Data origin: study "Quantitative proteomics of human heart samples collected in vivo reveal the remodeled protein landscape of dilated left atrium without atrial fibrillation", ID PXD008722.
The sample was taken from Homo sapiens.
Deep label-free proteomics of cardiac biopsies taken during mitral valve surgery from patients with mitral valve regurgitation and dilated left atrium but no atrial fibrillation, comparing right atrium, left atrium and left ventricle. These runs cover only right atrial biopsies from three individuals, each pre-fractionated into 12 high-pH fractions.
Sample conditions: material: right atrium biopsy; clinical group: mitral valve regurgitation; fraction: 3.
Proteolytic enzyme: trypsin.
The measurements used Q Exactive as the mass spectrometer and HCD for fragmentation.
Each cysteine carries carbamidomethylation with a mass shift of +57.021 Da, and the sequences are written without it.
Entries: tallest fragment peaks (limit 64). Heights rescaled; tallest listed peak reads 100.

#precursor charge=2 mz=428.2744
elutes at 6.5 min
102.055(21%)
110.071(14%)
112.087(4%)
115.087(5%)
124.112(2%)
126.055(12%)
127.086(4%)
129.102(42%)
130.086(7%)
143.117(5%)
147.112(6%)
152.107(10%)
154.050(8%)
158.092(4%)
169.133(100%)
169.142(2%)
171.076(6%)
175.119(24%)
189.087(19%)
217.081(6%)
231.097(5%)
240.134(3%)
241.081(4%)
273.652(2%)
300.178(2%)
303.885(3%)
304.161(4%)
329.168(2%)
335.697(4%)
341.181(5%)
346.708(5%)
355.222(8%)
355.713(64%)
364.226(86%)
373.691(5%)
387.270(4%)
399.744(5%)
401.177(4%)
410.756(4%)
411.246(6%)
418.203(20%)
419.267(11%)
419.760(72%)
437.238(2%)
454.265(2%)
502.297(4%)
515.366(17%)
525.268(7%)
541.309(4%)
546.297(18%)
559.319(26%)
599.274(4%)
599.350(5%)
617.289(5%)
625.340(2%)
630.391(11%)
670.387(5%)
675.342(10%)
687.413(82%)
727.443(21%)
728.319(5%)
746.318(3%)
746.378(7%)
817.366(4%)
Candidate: KPDLKVR [99%]
Calculated mass: 854.5338 Da; Precursor mass error: +0.5 ppm; Matched intensity: 38%; Backbone bonds with an ion: 5 of 6; From protein: Probable cation-transporting ATPase 13A4 (ATP13A4, Q4VNC1); Residues: 123-129; Order not fixed by the main ion series: K5-V6
Assignments: 175.12: y1, 515.37: y4, 630.39: y5, 727.44: y6, 364.23: y6++, 341.18: b3, 454.27: b4, 158.09: y1-NH3, 355.22: y6-H2O++, 355.71: y6-NH3++, 437.24: b4-NH3, 419.27: precursor-H2O++, 419.76: precursor-NH3++, 112.09: immonium R-NH3